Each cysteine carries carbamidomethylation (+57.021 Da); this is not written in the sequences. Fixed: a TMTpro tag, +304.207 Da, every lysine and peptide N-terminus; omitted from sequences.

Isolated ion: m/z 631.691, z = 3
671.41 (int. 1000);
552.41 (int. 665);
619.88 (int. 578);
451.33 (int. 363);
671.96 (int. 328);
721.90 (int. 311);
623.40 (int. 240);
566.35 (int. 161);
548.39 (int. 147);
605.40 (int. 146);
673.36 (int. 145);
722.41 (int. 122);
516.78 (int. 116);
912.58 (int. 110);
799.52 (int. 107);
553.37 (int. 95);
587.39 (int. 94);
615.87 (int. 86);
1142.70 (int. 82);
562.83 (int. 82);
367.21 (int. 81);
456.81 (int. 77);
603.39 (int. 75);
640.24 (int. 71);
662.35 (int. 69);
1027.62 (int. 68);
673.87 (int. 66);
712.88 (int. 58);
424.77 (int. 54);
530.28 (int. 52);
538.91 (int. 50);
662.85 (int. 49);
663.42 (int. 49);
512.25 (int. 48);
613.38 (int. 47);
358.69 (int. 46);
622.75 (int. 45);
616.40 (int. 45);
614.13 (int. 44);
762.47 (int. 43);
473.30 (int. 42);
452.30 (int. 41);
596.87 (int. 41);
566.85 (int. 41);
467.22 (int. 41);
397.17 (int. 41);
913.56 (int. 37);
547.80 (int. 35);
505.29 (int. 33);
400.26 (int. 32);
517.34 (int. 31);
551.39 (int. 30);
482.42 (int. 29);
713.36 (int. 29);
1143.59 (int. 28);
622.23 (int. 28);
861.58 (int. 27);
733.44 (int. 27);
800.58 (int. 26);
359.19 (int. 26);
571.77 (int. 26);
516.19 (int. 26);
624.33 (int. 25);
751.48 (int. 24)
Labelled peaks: {"y1 +K": 451.33, "y2 +T": 552.41, "y3 +A": 623.40, "y4 +Q": 751.48, "y7++ +LDD": 547.80, "b2 +PA": 473.30, "b3 +G": 530.28, "b6 +TPA": 799.52, "b6++": 400.26, "b7 +L": 912.58, "b7++": 456.81, "b8 +D": 1027.62, "b9 +D": 1142.70, "b11++ +QA": 671.41, "b12++ +T": 721.90, "y3-H2O": 605.40, "y4-H2O": 733.44, "y10-H2O++": 673.36, "b4-H2O": 613.38, "b9-H2O++": 562.83, "y1 iso1": 452.30, "y2 iso1": 553.37, "y3 iso1": 624.33, "b6 iso1": 800.58, "b7 iso1": 913.56, "b9 iso1": 1143.59}
Putative IDs: {"PAGTPALDDQATK": "99%"}
Mods: only the fixed ones | Formula: C70[13C]14H139N17[15N]4O27 | Monoisotopic mass: 1892.0500 Da | Intensity explained: 57% | Bonds covered: 9 of 12 | Organism: Streptomyces formicae | Neutral mass: 1892.051 Da | Order taken from the database: P1-A2, T4-A6

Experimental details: The sample derives from Streptomyces formicae. Conditions of this sample: material: whole-cell biomass; medium: SFM agar; time: 5 days growth. Proteins were subjected to digestion with trypsin. Spectra were recorded on Orbitrap Eclipse using CID fragmentation. Expect fragment mass errors of up to 0.5 m/z.